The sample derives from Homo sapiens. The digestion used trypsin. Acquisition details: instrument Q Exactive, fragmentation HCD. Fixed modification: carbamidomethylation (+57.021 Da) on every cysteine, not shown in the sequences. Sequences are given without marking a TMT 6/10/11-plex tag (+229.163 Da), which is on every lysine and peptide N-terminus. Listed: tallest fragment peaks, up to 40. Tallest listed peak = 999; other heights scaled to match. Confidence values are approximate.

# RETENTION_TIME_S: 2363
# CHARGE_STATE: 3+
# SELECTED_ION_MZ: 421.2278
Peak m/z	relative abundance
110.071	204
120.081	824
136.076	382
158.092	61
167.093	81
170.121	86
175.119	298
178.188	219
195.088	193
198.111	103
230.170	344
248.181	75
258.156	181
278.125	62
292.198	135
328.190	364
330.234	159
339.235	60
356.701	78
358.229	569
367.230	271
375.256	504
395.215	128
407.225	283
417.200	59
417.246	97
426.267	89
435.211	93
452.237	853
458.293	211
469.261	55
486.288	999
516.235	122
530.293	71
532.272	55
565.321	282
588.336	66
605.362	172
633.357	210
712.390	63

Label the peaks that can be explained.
[(175.119, "y1 +R"), (516.235, "y4 +GHM(+15.99)"), (358.229, "b1 +Q"), (486.288, "b2 +Q"), (633.357, "b3 +F"), (158.092, "y1-NH3"), (258.156, "y2-CH4SO"), (395.215, "y3-CH4SO"), (452.237, "y4-CH4SO"), (565.321, "y5-CH4SO"), (712.390, "y6-CH4SO"), (469.261, "b2-NH3"), (330.234, "a1"), (458.293, "a2"), (605.362, "a3"), (167.093, "int(GH-CO)"), (195.088, "int(GH)"), (110.071, "imm(H)"), (120.081, "imm(F)"), (230.170, "whole tag")]

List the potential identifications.
QQFLGHM(+15.99)R (99%)